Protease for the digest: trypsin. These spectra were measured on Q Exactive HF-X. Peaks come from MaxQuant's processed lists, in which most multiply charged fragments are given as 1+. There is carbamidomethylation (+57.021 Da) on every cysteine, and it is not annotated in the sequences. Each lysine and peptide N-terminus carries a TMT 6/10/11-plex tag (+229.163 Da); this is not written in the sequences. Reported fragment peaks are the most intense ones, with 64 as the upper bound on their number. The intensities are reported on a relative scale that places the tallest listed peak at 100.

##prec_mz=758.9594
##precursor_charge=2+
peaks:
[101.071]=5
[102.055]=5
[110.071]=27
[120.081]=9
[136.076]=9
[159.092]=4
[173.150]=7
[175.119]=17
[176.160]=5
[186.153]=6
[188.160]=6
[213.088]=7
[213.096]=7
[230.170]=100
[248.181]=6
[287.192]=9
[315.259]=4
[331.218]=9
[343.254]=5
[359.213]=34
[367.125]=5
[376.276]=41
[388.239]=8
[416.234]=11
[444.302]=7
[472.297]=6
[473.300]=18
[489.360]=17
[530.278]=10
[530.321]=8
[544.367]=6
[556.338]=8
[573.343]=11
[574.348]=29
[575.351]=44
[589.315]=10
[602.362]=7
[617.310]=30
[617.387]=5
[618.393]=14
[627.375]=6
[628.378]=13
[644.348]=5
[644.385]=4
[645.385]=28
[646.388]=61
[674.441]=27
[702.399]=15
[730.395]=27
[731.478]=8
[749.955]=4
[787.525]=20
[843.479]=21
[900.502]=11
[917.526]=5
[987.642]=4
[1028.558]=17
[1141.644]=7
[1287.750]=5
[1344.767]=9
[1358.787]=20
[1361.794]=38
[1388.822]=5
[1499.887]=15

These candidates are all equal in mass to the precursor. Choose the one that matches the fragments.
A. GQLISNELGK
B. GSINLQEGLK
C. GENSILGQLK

Option: C; peptide: GENSILGQLK.

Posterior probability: 99%
Matched peaks:
m/z 101.071: imm Q
m/z 102.055: imm E
m/z 230.170: tag ion
m/z 287.192: b1
m/z 376.276: y1
m/z 388.239: a2
m/z 416.234: b2
m/z 489.360: y2
m/z 530.278: b3
m/z 589.315: a4
m/z 617.310: b4
m/z 674.441: y4
m/z 702.399: a5
m/z 730.395: b5
m/z 749.955: parent-H2O++
m/z 787.525: y5
m/z 843.479: b6
m/z 900.502: b7
m/z 987.642: y7
m/z 1028.558: b8
m/z 1141.644: b9